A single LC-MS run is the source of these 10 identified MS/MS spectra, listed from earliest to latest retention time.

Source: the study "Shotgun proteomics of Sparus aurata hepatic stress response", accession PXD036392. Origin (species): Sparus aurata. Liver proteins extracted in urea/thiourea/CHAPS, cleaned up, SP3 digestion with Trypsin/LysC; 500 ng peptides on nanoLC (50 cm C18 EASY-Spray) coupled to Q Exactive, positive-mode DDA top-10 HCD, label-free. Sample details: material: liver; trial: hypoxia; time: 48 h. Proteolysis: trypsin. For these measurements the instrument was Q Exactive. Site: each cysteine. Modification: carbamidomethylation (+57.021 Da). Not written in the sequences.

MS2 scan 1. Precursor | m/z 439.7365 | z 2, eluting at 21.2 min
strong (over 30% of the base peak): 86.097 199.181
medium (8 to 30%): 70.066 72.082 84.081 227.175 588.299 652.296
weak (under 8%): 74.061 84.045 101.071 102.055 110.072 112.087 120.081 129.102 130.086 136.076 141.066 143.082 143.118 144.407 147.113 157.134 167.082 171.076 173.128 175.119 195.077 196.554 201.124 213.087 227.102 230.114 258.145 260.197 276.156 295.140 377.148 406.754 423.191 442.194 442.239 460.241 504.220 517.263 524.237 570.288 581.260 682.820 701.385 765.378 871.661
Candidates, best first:
#1 LLAGTM(ox)EK (0.99)
Annotation: 74.061 = Imm-T; 84.045 = Imm-E-18; 84.081 = Imm-K-17; 86.097 = Imm-L/I; 102.055 = Imm-E; 129.102 = y1-18; 130.086 = y1-17; 147.113 = y1; 199.181 = a2; 227.175 = b2; 230.114 = internal AGT; 258.145 = y2-18; 276.156 = y2; 377.148 = internal AGTM(ox); 423.191 = y3; 460.241 = y4-64; 517.263 = y5-64; 524.237 = y4; 581.260 = y5; 588.299 = y6-64; 652.296 = y6; 701.385 = y7-64; 765.378 = y7

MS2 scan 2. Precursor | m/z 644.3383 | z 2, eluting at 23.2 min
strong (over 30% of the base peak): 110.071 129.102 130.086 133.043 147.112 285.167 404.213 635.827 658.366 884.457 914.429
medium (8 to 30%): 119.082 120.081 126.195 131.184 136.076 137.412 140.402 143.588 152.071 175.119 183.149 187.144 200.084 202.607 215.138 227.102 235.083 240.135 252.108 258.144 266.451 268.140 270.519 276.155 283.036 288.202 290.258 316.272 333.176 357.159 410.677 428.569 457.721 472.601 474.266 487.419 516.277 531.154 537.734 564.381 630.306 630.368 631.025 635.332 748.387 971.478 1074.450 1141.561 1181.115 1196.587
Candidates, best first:
#1 QRPLYPEAGEK (0.99)
Annotation: 129.102 = y1-18; 130.086 = y1-17; 136.076 = Imm-Y; 147.112 = y1; 258.144 = y2-18; 268.140 = b2-17; 276.155 = y2; 285.167 = b2; 333.176 = y3; 404.213 = y4; 630.306 = y6; 630.368 = a5; 635.332 = parent-18^2+; 635.827 = parent-17^2+; 658.366 = b5; 884.457 = b7; 1141.561 = b10

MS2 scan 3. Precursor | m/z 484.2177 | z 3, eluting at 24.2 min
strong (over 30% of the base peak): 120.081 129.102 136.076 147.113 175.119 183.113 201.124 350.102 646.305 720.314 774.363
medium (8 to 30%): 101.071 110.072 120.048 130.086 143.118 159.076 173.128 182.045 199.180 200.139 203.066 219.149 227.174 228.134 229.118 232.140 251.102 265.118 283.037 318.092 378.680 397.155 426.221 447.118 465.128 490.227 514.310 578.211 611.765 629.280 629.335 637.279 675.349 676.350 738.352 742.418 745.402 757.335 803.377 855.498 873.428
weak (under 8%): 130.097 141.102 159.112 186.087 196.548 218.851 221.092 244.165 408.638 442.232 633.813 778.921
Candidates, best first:
#1 LDSDM(ox)VQYGGHGR (0.99)
Annotation: 101.071 = Imm-Q; 110.072 = Imm-H; 136.076 = Imm-Y; 175.119 = y1; 201.124 = a2; 229.118 = b2; 232.140 = y2; 318.092 = internal DSD; 350.102 = internal SDM(ox); 426.221 = y4; 465.128 = internal DSDM(ox); 578.211 = b5; 611.765 = y11^2+; 629.280 = y6-17; 646.305 = y6; 757.335 = y7-17; 774.363 = y7; 873.428 = y8

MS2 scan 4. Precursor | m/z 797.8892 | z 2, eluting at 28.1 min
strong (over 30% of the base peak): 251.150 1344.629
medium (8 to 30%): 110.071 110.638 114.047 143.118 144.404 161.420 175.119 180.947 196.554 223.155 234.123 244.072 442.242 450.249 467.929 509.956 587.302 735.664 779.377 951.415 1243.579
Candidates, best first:
#1 LHTEGDNQLHQFR (0.90)
Annotation: 110.071 = Imm-H; 175.119 = y1; 223.155 = a2; 251.150 = b2; 450.249 = y3; 587.302 = y4; 1243.579 = y10; 1344.629 = y11

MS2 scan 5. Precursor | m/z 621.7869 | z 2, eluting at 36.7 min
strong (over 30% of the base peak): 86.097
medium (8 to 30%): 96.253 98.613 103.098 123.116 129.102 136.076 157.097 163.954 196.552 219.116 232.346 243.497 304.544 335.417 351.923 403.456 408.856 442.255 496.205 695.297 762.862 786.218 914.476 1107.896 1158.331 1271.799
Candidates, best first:
#1 VGIYDAQSDM(ox)K (0.90)
Annotation: 86.097 = Imm-L/I; 129.102 = a2; 136.076 = Imm-Y; 157.097 = b2; 496.205 = y4; 695.297 = y6

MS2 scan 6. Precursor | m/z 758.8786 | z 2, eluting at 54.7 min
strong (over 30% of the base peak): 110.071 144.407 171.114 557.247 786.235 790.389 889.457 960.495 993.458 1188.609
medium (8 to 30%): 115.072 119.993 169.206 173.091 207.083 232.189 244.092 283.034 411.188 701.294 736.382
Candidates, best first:
#1 AEQDLAVGSDVEGVK (0.90)
Annotation: 171.114 = internal AV; 173.091 = a2; 244.092 = internal QD; 790.389 = y8; 889.457 = y9; 960.495 = y10; 1188.609 = y12

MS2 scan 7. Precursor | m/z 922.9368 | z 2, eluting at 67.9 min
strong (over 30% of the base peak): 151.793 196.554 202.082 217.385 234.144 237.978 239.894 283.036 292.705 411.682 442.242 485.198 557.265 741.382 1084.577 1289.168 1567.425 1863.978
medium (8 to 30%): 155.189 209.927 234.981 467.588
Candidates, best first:
#1 ISNSDEDPFVAIHADSK (0.90)
Annotation: 234.144 = y2; 557.265 = y5; 741.382 = y7; 1084.577 = y10

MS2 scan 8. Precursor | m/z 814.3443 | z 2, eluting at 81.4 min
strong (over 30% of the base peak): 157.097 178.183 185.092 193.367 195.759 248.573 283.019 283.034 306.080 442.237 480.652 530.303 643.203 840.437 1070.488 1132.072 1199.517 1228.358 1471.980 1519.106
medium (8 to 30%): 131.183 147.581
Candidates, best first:
#1 SPDEEDDYFNLQR (0.90)
Annotation: 157.097 = a2; 185.092 = b2; 530.303 = y4; 840.437 = y6; 1070.488 = y8

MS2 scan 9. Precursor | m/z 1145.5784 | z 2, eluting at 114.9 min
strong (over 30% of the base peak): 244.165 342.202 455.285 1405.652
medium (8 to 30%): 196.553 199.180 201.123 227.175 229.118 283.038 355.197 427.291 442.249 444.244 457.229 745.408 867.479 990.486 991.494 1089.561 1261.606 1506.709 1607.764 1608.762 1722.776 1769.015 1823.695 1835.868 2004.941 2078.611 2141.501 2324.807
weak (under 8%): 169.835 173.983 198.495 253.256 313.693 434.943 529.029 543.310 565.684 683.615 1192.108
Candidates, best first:
#1 IIDIIDTTGSGDVNMTTVAEPK (0.99)
Annotation: 199.180 = a2; 201.123 = internal TV; 227.175 = b2; 229.118 = internal ID; 244.165 = y2; 342.202 = b3; 355.197 = y3-18; 427.291 = a4; 444.244 = y4; 455.285 = b4; 457.229 = internal DIID; 543.310 = y5; 745.408 = y7; 867.479 = b8-18; 990.486 = y9; 1089.561 = y10; 1261.606 = y12; 1405.652 = y14; 1506.709 = y15; 1607.764 = y16; 1608.762 = y16 iso1; 1722.776 = y17; 1835.868 = y18

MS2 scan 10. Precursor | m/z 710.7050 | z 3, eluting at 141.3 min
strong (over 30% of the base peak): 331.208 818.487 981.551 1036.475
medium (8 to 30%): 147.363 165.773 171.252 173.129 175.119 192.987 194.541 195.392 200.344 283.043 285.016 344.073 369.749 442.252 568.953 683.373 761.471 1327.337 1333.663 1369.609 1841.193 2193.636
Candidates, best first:
#1 SFKPDFGAEGIYGGFLLGVR (0.90)
Annotation: 175.119 = y1; 331.208 = y3; 761.471 = y7; 818.487 = y8; 981.551 = y9; 1036.475 = b10